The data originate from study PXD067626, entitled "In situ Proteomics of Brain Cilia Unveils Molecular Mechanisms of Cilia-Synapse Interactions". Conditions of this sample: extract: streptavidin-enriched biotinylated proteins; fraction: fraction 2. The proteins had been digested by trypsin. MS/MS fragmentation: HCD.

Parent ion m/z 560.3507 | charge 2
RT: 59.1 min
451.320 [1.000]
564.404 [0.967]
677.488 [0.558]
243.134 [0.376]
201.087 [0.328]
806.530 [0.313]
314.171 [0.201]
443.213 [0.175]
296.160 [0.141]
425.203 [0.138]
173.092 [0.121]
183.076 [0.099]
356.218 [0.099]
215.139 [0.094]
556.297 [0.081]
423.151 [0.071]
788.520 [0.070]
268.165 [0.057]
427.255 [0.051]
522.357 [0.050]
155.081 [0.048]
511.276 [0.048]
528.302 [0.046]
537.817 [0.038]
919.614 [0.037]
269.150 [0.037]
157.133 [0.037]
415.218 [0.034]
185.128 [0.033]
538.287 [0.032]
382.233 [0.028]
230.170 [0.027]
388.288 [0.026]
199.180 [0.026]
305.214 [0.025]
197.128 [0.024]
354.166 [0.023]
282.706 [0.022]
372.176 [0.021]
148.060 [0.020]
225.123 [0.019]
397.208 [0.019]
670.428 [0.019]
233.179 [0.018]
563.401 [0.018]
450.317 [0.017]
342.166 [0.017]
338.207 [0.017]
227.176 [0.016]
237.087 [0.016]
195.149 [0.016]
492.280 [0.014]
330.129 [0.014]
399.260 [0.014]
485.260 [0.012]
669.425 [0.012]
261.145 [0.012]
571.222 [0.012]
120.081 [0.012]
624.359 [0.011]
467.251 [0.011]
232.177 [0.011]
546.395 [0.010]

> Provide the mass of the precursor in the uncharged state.
Neutral mass = 2 × (m/z − 1.00728) = 1118.687 Da.

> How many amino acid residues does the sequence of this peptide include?
A total of 7 residues.

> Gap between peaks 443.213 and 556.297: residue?
Spacing 113.084 -> leucine or isoleucine (L/I), residue mass 113.084.

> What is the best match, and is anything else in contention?
EALELLK[TMTpro]
Conf.: high, 95%

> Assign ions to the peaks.
157.13 AL-CO internal, 173.09 a2, 183.08 b2-H2O, 185.13 AL internal, 199.18 LL-CO internal, 201.09 b2, 215.14 LE-CO internal, 225.12 LE-H2O internal, 227.18 LL internal, 243.13 LE internal, 296.16 b3-H2O, 305.21 whole tag, 314.17 b3, 338.21 LEL-H2O internal, 356.22 LEL internal, 415.22 a4, 425.20 b4-H2O, 427.26 ALEL internal, 443.21 b4, 451.32 y1, 528.30 a5, 538.29 b5-H2O, 546.40 y2-H2O, 556.30 b5, 564.40 y2, 677.49 y3, 788.52 y4-H2O, 806.53 y4, 919.61 y5

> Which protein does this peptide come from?
Alpha-enolase (Eno1, P17182), residues 222 to 228 (not unique: other genes encoding it, 4).

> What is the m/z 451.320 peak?
The peak at m/z 451.320 is assigned to y1, which represents the last residue (K), charge 1+.

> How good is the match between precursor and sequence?
With a calculated m/z of 560.3509, the error comes to -0.3 ppm.

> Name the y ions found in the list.
y1, y2, y3, y4 and y5.